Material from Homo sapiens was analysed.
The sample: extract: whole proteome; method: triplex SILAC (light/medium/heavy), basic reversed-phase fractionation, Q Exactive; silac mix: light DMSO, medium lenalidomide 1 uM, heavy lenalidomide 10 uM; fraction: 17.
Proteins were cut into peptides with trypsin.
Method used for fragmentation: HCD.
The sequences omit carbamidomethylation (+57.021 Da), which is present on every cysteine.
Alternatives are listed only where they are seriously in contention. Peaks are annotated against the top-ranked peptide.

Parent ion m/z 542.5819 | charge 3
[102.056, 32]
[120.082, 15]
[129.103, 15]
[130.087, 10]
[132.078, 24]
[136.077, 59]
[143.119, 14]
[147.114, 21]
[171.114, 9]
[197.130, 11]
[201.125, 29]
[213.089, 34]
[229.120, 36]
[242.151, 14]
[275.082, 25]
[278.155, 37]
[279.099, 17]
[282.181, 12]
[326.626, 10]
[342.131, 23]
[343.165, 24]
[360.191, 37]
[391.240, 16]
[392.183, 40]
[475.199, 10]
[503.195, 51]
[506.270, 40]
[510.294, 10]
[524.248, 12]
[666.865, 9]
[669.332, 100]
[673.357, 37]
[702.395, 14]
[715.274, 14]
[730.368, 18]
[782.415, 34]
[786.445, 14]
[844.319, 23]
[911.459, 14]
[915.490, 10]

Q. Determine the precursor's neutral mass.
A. From (m/z − 1.00728) × 3 we get 1624.724 Da.

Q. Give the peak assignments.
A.
- y1, 147.11
- y2, 278.16
- y3, 391.24
- y4, 506.27
- y5, 669.33
- y6, 782.42
- y7, 911.46
- b2, 229.12
- b3, 343.17
- b4, 503.20
- b6, 715.27
- b7, 844.32
- y1-18, 129.10
- y1-17, 130.09
- a2, 201.13
- a4, 475.20
- int PD, 213.09
- int NC, 275.08
- int YD, 279.10
- int PDE, 342.13
- int LYD, 392.18
- Imm-E, 102.06
- Imm-Y, 136.08

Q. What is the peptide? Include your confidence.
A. VENCPDELYDIMK
Chance of being right: 0.99
Also possible: none